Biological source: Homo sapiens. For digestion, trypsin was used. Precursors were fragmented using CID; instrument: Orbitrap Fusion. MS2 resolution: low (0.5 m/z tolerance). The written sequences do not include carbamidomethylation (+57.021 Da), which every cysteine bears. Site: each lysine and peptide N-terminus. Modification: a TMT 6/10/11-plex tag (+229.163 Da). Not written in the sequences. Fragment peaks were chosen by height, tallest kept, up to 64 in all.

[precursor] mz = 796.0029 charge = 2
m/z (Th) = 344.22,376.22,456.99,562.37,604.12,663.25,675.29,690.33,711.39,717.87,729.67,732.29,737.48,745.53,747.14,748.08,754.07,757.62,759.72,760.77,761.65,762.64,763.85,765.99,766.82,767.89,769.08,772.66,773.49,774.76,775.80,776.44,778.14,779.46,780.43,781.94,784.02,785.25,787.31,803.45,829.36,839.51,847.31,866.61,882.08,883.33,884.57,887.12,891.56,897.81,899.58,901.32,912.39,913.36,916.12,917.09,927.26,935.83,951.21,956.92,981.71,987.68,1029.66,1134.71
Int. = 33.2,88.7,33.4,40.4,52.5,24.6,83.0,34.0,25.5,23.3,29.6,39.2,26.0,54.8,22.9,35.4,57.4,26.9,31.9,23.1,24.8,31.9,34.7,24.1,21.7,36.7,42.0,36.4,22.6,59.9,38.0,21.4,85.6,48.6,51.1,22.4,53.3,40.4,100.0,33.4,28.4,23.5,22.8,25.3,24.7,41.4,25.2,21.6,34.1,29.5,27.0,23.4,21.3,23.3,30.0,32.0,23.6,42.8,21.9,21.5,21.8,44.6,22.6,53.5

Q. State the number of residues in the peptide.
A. It has 10 residues.

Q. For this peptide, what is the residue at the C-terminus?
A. K = lysine.

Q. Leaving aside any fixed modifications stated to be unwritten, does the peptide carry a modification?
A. No modifications to list.

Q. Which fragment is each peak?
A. 376.22 [y1], 562.37 [y3], 690.33 [y4], 803.45 [y5], 987.68 [y7], 1134.71 [y8], 344.22 [b1], 675.29 [b4], 1029.66 [b7], 899.58 [y6-NH3], 787.31 [parent-H2O^2]

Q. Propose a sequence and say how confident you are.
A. NIFAILQSVK, probability 0.99